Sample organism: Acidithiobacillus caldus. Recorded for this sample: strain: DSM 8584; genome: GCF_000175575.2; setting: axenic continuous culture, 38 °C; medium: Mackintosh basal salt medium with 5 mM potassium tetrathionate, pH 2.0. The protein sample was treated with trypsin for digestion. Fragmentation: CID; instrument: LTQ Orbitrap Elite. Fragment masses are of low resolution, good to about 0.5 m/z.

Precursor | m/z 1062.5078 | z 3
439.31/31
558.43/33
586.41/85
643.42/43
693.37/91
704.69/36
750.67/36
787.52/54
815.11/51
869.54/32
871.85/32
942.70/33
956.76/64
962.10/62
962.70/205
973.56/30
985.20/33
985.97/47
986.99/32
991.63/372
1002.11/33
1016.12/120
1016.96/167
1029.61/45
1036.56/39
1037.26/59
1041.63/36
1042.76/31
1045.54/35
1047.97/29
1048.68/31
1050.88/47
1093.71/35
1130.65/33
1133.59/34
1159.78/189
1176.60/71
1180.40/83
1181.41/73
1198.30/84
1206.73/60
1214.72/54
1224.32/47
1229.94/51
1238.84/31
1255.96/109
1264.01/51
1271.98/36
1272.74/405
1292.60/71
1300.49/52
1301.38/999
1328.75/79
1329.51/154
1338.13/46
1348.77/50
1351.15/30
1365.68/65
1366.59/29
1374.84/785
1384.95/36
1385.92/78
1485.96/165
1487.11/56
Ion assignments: {"y_14++": 815.11, "y_17++": 942.70, "y_18++": 1016.12, "y_20++": 1130.65, "y_27++": 1485.96, "b_4+": 439.31, "b_5+": 586.41, "b_6+": 643.42, "b_8+": 869.54}
Best hit: TISHFGPEGNDFAALEDLFRQYGETGTGR (prob. 90%)
Molecular formula: C140H205N39O47
Calculated monoisotopic mass: 3184.4850 Da
Precursor error: +5.2 ppm
Share of listed intensity explained: 10%
Cleavages seen: 9 of 28
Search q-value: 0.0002
From protein: Phosphoribulokinase (BAE27_08340, A0A1E7YM60)
Residues: 65-93
Organism: Acidithiobacillus caldus